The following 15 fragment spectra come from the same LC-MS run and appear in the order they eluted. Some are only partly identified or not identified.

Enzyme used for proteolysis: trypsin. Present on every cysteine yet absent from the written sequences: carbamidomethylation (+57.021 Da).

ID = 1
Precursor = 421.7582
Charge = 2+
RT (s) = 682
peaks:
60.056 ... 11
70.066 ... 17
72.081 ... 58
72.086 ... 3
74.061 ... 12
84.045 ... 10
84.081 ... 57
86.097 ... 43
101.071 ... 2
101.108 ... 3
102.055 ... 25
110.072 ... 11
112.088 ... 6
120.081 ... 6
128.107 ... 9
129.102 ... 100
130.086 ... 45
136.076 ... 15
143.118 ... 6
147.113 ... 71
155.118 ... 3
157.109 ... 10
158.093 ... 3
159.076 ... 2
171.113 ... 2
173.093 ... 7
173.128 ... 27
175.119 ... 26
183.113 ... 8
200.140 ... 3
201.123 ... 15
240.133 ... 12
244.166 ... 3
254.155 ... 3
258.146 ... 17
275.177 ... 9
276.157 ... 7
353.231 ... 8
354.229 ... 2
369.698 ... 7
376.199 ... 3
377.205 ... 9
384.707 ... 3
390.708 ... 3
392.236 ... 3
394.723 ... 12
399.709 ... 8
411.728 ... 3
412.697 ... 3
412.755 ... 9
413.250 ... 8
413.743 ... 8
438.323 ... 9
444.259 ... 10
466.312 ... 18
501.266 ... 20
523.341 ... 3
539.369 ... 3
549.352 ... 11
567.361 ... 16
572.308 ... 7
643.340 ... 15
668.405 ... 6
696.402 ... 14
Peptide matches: no peptide assigned

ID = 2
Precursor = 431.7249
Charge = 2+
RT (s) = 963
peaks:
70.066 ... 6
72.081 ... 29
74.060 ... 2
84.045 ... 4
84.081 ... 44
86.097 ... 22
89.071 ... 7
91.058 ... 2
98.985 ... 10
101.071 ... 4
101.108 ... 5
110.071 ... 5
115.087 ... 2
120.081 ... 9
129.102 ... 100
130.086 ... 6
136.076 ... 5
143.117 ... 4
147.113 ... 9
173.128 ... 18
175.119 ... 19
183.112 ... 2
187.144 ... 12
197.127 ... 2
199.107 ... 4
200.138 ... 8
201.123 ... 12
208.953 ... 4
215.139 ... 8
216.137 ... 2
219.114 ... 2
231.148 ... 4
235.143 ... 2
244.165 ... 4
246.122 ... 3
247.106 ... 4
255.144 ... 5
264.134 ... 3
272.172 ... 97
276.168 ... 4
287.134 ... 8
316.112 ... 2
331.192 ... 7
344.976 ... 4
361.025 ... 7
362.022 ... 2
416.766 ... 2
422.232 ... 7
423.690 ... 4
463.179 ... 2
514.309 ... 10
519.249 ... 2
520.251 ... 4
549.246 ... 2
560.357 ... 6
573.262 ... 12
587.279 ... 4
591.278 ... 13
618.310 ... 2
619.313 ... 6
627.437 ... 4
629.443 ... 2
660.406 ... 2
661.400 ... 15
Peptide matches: not identified

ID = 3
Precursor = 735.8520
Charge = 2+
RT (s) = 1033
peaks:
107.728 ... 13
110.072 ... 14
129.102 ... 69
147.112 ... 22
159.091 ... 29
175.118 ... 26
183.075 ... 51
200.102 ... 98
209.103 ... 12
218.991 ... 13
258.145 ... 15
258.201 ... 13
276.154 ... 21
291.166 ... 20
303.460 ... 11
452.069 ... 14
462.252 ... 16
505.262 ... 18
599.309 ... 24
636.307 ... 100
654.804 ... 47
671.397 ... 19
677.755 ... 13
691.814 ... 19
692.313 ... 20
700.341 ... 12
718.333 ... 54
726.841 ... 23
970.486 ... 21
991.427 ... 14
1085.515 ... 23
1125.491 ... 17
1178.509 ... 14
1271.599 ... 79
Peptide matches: {"AQWDNEKHSVEK": "firm"}
Modifications: none | Explained intensity: 70% | Backbone bonds with an ion: 8 of 11 | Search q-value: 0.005 | Order not fixed by the main ion series: N5-K7, S9-V10
What each peak is: 110.072 (Imm-H), 129.102 (y1-18), 147.112 (y1), 159.091 (Imm-W), 183.075 (b2-17), 200.102 (b2), 258.145 (y2-18), 276.154 (y2), 462.252 (y4), 599.309 (y5), 636.307 (y10(2+)), 691.814 (y11-17(2+)), 692.313 (y11-17(2+) isotope), 700.341 (y11(2+)), 726.841 (precursor-18(2+)), 970.486 (y8), 991.427 (b8-18), 1085.515 (y9), 1178.509 (b10-17), 1271.599 (y10)

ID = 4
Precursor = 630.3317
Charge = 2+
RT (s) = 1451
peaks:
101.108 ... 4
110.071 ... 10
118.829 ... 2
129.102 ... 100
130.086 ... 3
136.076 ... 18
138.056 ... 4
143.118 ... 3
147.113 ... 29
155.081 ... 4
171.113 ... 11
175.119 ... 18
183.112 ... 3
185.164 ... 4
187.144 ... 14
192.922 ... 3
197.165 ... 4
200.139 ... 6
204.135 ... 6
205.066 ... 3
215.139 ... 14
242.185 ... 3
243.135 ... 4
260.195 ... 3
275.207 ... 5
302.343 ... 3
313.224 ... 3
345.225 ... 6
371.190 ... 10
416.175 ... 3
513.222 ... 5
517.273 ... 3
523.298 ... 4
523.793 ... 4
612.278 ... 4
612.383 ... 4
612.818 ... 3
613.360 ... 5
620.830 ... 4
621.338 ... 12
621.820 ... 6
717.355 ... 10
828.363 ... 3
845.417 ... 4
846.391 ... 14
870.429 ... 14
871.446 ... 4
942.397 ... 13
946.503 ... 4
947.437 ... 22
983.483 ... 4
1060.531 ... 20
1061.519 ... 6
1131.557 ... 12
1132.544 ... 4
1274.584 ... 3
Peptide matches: {"KALTEAEGDVAR": "firm"}
Modifications: none | Explained intensity: 28% | Backbone bonds with an ion: 8 of 11 | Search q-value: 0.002 | Order not fixed by the main ion series: A6-E7, G8-D9, V10-A11
What each peak is: 101.108 (a1), 175.119 (y1), 183.112 (b2-17), 200.139 (b2), 313.224 (b3), 345.225 (y3), 517.273 (y5), 621.338 (precursor-18(2+)), 621.820 (precursor-17(2+)), 717.355 (y7), 846.391 (y8), 947.437 (y9), 1060.531 (y10), 1131.557 (y11)

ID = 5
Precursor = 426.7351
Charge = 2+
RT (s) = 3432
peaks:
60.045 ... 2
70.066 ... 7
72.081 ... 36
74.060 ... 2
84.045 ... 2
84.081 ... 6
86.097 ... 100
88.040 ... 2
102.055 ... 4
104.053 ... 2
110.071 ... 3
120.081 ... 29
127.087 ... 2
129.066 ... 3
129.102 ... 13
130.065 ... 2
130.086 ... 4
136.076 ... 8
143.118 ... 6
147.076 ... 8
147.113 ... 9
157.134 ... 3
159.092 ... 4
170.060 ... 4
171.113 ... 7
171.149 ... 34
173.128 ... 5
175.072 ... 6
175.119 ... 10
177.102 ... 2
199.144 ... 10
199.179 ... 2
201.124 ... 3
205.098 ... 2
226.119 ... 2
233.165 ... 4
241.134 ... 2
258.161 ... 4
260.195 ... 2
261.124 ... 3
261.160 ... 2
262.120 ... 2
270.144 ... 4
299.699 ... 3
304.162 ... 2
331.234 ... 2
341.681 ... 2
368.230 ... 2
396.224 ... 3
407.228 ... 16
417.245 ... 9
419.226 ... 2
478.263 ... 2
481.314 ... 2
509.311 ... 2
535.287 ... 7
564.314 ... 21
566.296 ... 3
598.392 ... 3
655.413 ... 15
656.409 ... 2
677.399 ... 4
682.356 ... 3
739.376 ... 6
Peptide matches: {"GLFGM[Oxidation]ALK": "good"}
Modifications: oxidation on M5 | Explained intensity: 41% | Backbone bonds with an ion: 6 of 7 | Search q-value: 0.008 | Order not fixed by the main ion series: G1-L2
What each peak is: 84.081 (Imm-K-17), 86.097 (Imm-L/I), 104.053 (Imm-M), 120.081 (Imm-F), 129.102 (y1-18), 130.086 (y1-17), 143.118 (a2), 147.113 (y1), 171.113 (b2), 260.195 (y2), 331.234 (y3), 341.681 (y6(2+)), 478.263 (y4), 535.287 (y5), 682.356 (y6)

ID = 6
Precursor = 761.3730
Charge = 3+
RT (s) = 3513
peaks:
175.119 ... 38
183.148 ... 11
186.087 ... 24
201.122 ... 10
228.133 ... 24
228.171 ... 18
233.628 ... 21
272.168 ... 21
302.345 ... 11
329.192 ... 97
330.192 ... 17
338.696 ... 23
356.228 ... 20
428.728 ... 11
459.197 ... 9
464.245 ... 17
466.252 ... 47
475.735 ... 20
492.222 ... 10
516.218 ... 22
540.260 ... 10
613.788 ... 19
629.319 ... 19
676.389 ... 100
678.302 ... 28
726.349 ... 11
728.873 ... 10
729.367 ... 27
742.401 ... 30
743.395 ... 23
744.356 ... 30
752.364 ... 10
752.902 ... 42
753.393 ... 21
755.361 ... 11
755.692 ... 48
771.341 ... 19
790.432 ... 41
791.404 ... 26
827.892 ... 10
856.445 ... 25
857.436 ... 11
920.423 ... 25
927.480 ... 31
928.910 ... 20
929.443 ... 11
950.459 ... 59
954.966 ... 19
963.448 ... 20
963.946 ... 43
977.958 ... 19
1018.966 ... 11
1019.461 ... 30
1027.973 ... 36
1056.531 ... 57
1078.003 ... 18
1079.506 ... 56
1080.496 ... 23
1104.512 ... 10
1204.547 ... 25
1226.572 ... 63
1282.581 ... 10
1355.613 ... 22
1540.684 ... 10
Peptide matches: unassigned

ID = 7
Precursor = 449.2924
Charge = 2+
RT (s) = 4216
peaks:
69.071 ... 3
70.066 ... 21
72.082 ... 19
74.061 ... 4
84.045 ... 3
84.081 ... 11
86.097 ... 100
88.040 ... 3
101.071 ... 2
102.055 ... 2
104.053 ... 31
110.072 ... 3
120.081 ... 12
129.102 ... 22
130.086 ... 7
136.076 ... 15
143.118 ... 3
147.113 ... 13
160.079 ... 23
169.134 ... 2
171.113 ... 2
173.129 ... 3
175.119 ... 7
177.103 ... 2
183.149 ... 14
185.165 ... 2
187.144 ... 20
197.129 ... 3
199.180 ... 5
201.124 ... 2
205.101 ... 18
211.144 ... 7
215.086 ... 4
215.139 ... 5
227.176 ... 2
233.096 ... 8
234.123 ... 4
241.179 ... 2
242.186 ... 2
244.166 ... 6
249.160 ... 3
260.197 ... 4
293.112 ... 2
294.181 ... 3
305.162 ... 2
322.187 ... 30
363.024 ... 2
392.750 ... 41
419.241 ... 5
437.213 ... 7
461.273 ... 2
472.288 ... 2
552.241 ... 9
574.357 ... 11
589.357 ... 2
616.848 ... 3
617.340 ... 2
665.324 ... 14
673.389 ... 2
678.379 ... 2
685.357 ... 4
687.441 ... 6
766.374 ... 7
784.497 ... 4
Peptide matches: {"IPIINSIK": "good"}
Modifications: none | Explained intensity: 45% | Backbone bonds with an ion: 6 of 7 | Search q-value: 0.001 | Order not fixed by the main ion series: N5-S6
What each peak is: 70.066 (Imm-P), 84.081 (Imm-K-17), 86.097 (Imm-L/I), 129.102 (y1-18), 130.086 (y1-17), 147.113 (y1), 183.149 (a2), 211.144 (b2), 242.186 (y2-18), 260.197 (y2), 392.750 (y7(2+)), 461.273 (y4), 574.357 (y5), 687.441 (y6), 784.497 (y7)

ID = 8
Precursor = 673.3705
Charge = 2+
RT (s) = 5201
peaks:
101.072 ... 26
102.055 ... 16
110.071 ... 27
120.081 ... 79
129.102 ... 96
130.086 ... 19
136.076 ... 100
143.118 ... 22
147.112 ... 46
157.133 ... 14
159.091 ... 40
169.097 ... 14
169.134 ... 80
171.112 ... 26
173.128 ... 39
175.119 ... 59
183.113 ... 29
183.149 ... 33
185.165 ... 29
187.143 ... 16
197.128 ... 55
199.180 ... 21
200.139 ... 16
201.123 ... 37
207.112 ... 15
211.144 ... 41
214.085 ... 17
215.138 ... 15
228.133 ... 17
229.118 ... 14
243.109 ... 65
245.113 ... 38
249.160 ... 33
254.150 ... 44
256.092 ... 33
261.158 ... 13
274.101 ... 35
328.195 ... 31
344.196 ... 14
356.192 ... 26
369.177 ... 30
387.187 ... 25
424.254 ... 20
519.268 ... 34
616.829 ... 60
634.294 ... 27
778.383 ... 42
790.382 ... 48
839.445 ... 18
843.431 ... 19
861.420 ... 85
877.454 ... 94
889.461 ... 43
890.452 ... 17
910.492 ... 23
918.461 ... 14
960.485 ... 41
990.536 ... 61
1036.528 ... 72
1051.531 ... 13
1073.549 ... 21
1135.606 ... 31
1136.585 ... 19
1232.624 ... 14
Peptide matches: {"IPVFGSEIEQVK": "good"}
Modifications: none | Explained intensity: 25% | Backbone bonds with an ion: 5 of 11 | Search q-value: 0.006 | Order not fixed by the main ion series: G5-V11
What each peak is: 101.072 (Imm-Q), 102.055 (Imm-E), 120.081 (Imm-F), 129.102 (y1-18), 130.086 (y1-17), 147.112 (y1), 183.149 (a2), 211.144 (b2), 616.829 (y11(2+)), 889.461 (y8), 1036.528 (y9), 1135.606 (y10)

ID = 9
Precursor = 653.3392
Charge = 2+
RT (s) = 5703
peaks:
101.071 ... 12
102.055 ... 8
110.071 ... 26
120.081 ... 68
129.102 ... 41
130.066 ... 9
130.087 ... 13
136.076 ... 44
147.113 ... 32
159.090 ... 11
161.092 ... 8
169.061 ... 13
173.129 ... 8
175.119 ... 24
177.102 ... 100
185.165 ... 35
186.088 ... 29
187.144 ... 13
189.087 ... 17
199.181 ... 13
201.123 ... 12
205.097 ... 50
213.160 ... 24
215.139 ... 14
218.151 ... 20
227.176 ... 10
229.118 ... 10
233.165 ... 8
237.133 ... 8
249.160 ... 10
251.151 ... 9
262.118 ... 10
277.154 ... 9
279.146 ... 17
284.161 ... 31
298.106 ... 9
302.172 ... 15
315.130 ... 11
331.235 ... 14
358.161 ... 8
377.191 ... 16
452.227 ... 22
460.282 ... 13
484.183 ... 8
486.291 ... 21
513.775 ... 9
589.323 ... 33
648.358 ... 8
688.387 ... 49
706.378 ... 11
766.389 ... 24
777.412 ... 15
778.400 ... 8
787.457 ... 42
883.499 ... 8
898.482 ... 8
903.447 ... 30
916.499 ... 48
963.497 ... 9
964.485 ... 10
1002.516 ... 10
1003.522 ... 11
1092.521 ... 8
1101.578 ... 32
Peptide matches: {"GFGQEVVEELAK": "firm"}
Modifications: none | Explained intensity: 53% | Backbone bonds with an ion: 10 of 11 | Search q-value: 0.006 | Order not fixed by the main ion series: G1-F2
What each peak is: 101.071 (Imm-Q), 102.055 (Imm-E), 120.081 (Imm-F), 129.102 (y1-18), 130.087 (y1-17), 147.113 (y1), 177.102 (a2), 186.088 (int. GQ), 201.123 (y2-17), 205.097 (b2), 218.151 (y2), 229.118 (int. EV), 262.118 (b3), 315.130 (int. GQE), 331.235 (y3), 358.161 (int. VEE), 460.282 (y4), 513.775 (y9-18(2+)), 589.323 (y5), 688.387 (y6), 787.457 (y7), 898.482 (y8-18), 916.499 (y8), 1101.578 (y10)

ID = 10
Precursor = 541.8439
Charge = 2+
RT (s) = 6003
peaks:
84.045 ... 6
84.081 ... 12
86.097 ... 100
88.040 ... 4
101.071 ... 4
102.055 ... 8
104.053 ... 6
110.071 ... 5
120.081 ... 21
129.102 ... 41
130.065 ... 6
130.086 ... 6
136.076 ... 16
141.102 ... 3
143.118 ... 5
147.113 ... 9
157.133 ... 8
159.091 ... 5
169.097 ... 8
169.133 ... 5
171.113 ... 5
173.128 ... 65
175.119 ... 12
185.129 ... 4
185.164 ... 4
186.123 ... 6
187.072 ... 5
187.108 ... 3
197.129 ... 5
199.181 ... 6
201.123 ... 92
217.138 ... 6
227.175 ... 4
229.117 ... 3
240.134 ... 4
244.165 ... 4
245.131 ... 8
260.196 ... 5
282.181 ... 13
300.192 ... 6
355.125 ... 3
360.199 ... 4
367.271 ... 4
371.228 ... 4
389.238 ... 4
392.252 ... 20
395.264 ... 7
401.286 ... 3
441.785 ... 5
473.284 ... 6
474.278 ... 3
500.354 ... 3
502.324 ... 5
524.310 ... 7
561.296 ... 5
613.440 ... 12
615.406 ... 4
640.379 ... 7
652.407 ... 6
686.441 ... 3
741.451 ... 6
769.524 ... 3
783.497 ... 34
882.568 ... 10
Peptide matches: not identified

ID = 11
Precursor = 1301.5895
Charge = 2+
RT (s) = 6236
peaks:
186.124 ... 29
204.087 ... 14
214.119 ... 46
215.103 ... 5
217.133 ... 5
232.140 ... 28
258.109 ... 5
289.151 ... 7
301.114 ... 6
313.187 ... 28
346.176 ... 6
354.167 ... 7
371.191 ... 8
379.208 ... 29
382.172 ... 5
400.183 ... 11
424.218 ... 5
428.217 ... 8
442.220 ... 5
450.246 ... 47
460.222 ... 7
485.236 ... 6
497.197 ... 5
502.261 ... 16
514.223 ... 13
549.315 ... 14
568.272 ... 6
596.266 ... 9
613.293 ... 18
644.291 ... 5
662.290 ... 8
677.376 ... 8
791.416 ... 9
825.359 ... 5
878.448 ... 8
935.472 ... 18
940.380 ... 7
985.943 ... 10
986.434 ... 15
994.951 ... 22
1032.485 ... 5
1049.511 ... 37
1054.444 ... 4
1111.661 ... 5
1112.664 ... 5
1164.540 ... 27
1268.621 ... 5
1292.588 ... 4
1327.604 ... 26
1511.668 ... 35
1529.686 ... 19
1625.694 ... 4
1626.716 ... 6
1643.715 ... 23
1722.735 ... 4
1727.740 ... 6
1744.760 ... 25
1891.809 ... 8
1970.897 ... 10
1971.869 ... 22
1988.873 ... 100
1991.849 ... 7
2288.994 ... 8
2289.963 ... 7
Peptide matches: unassigned

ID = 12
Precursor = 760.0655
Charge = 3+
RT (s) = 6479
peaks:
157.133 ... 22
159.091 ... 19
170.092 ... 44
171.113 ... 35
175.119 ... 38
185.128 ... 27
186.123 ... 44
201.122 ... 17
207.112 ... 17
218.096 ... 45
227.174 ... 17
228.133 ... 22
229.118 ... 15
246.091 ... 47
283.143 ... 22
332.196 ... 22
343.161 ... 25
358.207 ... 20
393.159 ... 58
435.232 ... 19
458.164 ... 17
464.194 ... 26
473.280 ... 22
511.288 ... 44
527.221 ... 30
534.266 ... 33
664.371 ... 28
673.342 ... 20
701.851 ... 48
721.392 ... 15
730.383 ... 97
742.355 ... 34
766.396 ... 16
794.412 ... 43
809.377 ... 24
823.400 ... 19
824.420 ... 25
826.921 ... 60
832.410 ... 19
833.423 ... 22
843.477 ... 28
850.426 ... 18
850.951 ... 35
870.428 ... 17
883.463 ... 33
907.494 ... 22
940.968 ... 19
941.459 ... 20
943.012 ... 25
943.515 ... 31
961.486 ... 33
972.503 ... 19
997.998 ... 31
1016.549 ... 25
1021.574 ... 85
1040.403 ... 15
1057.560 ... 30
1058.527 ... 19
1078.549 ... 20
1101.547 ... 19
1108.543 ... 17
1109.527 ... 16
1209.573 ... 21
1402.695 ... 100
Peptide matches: {"VAINDIGTEEDFIKAVDSTIK": "fair"}
What each peak is: 171.113 (b2), 826.921 (y15(2+)), 883.463 (y16(2+)), 940.968 (y17(2+)), 997.998 (y18(2+))

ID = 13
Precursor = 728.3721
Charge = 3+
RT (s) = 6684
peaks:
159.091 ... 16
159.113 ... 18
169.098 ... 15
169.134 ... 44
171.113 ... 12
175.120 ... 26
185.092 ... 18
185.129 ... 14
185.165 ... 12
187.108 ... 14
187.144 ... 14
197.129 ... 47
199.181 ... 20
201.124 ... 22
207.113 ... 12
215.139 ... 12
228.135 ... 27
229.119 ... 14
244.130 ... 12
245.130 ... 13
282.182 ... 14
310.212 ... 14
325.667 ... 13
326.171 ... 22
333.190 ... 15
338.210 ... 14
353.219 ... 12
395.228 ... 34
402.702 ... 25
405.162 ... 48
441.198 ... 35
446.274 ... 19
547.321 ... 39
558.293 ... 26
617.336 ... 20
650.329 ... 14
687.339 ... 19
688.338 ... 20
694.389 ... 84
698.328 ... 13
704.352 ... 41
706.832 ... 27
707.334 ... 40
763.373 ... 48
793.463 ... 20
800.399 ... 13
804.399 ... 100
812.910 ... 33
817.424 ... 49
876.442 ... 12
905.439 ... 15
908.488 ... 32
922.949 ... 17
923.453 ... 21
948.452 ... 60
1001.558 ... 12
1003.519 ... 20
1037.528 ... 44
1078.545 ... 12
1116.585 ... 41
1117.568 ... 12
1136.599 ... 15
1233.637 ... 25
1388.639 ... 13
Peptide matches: unassigned

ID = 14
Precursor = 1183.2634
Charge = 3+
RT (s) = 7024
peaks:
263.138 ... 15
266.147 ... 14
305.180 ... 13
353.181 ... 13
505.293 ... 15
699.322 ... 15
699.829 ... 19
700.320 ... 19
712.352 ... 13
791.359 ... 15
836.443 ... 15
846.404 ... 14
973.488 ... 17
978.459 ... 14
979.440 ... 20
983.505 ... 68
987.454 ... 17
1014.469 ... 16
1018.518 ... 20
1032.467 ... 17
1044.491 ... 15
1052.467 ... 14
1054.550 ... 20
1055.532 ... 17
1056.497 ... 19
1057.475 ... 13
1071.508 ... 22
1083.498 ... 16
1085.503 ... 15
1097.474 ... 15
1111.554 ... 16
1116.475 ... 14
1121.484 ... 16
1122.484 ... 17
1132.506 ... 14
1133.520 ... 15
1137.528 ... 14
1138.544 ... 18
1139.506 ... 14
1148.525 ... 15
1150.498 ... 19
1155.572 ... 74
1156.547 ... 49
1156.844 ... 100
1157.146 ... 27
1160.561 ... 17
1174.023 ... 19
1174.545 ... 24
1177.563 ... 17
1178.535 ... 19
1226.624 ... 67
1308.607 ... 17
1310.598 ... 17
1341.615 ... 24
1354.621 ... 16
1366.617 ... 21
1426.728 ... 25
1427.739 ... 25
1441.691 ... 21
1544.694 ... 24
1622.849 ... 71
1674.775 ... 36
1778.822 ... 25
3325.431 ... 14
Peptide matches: no peptide assigned

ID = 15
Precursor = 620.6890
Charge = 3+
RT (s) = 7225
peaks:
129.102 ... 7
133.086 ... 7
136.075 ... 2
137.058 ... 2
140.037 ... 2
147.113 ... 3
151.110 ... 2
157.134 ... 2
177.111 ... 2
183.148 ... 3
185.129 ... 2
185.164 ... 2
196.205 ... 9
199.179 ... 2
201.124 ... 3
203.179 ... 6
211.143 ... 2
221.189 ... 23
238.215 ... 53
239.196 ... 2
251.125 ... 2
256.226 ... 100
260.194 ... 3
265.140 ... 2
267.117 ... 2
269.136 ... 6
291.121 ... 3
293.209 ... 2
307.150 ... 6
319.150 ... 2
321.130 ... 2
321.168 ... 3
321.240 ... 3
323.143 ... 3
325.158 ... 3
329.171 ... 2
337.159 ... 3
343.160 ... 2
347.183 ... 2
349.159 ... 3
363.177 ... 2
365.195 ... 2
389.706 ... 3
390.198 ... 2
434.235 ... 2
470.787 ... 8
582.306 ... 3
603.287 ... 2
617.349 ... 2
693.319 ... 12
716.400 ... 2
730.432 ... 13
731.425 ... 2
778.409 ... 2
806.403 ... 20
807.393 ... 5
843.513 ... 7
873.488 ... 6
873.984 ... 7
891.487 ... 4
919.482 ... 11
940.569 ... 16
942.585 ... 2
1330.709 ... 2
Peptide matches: unidentified